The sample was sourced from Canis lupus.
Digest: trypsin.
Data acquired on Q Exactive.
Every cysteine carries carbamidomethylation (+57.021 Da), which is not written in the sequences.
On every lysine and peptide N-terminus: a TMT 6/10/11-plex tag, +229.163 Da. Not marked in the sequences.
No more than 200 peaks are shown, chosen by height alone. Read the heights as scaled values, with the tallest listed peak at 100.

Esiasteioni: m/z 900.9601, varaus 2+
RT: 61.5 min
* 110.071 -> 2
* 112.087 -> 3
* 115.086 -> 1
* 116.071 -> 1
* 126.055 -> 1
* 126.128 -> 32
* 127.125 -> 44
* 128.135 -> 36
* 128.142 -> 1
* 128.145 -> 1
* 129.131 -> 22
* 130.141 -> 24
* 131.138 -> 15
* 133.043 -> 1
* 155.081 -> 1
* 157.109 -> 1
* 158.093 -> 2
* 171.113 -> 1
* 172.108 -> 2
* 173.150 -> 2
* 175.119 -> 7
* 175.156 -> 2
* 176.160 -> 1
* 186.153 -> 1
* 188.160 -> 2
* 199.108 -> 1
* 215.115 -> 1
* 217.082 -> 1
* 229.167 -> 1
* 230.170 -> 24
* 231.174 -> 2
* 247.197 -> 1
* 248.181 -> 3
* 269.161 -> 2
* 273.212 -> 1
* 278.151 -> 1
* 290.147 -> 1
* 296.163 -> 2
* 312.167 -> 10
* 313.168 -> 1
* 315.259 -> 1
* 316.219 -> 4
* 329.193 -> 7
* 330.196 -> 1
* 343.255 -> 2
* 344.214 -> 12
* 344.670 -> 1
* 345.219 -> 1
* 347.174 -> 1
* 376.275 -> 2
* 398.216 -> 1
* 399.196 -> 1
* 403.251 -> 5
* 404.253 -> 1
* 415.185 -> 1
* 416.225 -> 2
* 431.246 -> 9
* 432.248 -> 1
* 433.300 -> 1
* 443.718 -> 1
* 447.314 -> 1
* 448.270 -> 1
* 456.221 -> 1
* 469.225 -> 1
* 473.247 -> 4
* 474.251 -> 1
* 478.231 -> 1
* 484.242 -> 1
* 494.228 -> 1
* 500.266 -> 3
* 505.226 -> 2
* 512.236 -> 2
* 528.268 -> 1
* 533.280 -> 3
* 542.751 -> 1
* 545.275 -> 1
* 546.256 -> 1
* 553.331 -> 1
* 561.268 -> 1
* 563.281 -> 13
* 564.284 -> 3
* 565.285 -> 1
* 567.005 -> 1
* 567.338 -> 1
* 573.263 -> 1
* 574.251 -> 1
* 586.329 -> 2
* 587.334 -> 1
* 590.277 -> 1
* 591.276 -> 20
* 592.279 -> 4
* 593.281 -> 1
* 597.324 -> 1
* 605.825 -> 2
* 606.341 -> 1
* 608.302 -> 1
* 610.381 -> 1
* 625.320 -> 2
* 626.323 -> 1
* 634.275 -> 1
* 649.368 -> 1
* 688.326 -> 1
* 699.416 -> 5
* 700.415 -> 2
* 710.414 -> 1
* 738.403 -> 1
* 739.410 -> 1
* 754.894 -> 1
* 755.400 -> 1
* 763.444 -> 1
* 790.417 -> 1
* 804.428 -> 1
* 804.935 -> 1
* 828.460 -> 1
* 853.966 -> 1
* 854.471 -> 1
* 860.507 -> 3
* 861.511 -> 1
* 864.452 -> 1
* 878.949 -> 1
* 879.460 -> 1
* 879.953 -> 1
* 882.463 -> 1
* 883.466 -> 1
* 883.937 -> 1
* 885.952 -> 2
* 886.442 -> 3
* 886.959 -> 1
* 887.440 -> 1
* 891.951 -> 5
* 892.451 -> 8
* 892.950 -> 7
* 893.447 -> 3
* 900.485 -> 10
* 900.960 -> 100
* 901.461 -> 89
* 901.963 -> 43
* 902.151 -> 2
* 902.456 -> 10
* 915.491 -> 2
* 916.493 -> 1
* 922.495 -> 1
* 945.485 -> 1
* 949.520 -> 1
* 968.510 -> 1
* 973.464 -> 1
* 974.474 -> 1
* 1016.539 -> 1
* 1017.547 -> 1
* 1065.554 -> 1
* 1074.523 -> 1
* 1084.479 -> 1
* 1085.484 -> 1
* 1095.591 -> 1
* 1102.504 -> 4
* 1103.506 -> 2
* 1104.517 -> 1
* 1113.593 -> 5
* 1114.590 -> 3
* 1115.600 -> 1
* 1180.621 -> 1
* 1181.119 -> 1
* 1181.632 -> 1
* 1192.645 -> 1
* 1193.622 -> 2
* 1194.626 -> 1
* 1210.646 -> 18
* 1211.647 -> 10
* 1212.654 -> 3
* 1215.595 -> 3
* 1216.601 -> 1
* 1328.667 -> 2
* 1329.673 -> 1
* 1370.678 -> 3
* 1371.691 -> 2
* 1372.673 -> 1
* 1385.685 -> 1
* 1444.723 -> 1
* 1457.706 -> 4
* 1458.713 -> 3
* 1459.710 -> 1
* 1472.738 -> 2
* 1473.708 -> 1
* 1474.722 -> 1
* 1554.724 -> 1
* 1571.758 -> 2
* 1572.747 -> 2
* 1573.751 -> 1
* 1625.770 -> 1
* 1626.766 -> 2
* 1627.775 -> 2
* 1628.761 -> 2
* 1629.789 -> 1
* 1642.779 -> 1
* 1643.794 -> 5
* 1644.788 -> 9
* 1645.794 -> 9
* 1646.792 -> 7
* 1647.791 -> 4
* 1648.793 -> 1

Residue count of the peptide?
Residue count: 15.

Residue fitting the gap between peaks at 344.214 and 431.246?
The two peaks differ by 87.032; this matches serine (S), residue mass 87.032.

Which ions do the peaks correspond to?
y1 +R: 175.12
y3 +PG: 329.19
y4 +S: 416.23
y5 +G: 473.25
y6 +L: 586.33
y7 +L: 699.42
y8 +E: 828.46
y9 +S: 915.49
y10 +T: 1016.54
y11 +P: 1113.59
y12 +P: 1210.65
y12++: 605.83
y13 +C: 1370.68
y14 +S: 1457.71
b1 +N: 344.21
b2 +S: 431.25
b3 +C: 591.28
b4 +P: 688.33
b7 +PTS: 973.46
b8 +E: 1102.50
b9 +L: 1215.60
b10 +L: 1328.67
b11 +G: 1385.69
b12 +S: 1472.74
y1-H2O: 157.11
y1-NH3: 158.09
y2-NH3: 215.12
y3-NH3: 312.17
y4-H2O: 398.22
y4-NH3: 399.20
y5-NH3: 456.22
y12-NH3: 1193.62
b3-H2O: 573.26
b3-NH3: 574.25
b8-NH3: 1085.48
a1: 316.22
a2: 403.25
a3: 563.28
a12: 1444.72
parent-H2O++: 891.95
parent-NH3++: 892.45
parent++: 900.96
PG internal: 155.08
LG internal: 171.11
PT internal: 199.11
SE internal: 217.08
PPT-H2O internal: 278.15
PPT internal: 296.16
PTSE internal: 415.19
PPTSE internal: 512.24
PTSEL internal: 528.27
PPTSEL internal: 625.32
imm(R-NH3): 112.09
imm(C(cam)): 133.04
intact tag: 230.17
reporter ion: 126.13
reporter ion: 127.13
reporter ion: 128.14
reporter ion: 128.14
reporter ion: 129.13
reporter ion: 130.14
reporter ion: 131.14
intact tag 13C: 231.17
y3-NH3 13C: 313.17
y3 13C: 330.20
b1 13C: 345.22
a2 13C: 404.25
b2 13C: 432.25
y5 13C: 474.25
a3 13C: 564.28
a3 13C2: 565.29
y6 13C: 587.33
b3 13C: 592.28
b3 13C2: 593.28
PPTSEL internal 13C: 626.32
y7 13C: 700.42
parent-NH3++ 13C: 892.95
parent-NH3++ 13C2: 893.45
parent++ 13C: 901.46
parent++ 13C2: 901.96
y9 13C: 916.49
b7 13C: 974.47
y10 13C: 1017.55
b8 13C: 1103.51
b8 13C2: 1104.52
y11 13C: 1114.59
y11 13C2: 1115.60
y12-NH3 13C: 1194.63
y12 13C: 1211.65
y12 13C2: 1212.65
b9 13C: 1216.60
b10 13C: 1329.67
y13 13C: 1371.69
y14 13C: 1458.71
y14 13C2: 1459.71

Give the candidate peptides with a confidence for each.
* NSCPPTSELLGSPGR, 99%

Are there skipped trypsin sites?
No site was missed.

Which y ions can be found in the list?
y1, y3, y4, y5, y6, y7, y8, y9, y10, y11, y12, y13 and y14.